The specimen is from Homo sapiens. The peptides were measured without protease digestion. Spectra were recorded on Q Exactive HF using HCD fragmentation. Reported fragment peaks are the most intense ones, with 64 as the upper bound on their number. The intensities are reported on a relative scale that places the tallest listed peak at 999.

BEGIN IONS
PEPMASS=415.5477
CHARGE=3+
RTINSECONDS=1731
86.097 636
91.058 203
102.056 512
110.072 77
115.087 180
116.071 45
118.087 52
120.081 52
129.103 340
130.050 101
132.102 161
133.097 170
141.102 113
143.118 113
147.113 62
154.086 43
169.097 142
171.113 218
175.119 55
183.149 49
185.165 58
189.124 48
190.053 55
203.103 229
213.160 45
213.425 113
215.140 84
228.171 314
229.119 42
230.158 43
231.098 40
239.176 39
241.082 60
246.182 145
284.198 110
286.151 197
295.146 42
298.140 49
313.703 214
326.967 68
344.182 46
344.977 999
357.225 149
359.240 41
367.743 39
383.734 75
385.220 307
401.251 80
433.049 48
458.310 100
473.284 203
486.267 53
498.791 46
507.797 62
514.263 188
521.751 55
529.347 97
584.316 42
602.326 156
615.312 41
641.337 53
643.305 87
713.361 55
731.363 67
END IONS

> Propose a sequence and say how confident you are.
REVEEENRAL 99%

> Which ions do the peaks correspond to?
86.097 (immonium L/I); 102.056 (immonium E); 132.102 (y1); 286.151 (b2); 357.225 (a3); 359.240 (y3); 385.220 (b3); 473.284 (y4); 486.267 (a4); 514.263 (b4); 521.751 (b8²⁺); 584.316 (y5-H2O); 602.326 (y5); 615.312 (a5); 643.305 (b5); 713.361 (y6-H2O); 731.363 (y6)

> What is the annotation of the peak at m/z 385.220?
m/z 385.220 represents b3, namely the first 3 residues (REV), charge 1+.

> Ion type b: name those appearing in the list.
b2, b3, b4, b5 and b8.